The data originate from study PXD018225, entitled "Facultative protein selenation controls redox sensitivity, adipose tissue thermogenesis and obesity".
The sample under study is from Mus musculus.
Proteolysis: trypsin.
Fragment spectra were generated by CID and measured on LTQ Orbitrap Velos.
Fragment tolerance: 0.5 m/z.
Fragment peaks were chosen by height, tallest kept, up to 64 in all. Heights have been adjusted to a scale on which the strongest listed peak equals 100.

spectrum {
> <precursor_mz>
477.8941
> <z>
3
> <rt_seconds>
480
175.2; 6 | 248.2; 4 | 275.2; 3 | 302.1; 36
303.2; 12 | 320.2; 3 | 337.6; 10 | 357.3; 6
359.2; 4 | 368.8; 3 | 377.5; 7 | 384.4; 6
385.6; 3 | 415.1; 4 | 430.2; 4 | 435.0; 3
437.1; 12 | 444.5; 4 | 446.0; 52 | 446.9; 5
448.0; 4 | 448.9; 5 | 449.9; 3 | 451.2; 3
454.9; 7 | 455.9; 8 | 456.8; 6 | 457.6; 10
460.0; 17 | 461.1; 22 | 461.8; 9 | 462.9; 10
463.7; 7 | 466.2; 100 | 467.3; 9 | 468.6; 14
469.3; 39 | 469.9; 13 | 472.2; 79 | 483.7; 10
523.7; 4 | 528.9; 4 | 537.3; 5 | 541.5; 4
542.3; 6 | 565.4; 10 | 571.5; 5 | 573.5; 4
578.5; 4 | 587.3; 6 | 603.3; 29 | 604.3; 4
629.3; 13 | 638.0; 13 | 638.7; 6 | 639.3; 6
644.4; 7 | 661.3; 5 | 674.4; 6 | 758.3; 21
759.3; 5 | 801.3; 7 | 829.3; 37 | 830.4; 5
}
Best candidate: [TMT6plex]-EC[Nethylmaleimide]GNAHYQR
Chance of being right: 99%
Mods: a TMT 6/10/11-plex tag on the N-terminus and N-ethylmaleimide on C2 | Mass error: +2.8 ppm | Matched intensity: 53% | Backbone bonds with an ion: 8 of 8 | Source protein: Peptidyl-prolyl cis-trans isomerase FKBP8 (Fkbp8, O35465) | Protein positions: 216-224 | Organism: Mus musculus | Neutral mass: 1430.660 Da
Marked peaks: y1 at 175.2; y4 2+ at 302.1; y2 at 303.2; y5 2+ at 337.6; b1 at 359.2; y3 at 466.2; y3 isotope at 467.3; parent-H2O 3+ at 472.2; b6 2+ at 483.7; y8 2+ at 537.3; b7 2+ at 565.4; b2 at 587.3; y4 at 603.3; y4 isotope at 604.3; b8 2+ at 629.3; b3 at 644.4; y5 at 674.4; b4 at 758.3; b4 isotope at 759.3; b5 at 829.3; b5 isotope at 830.4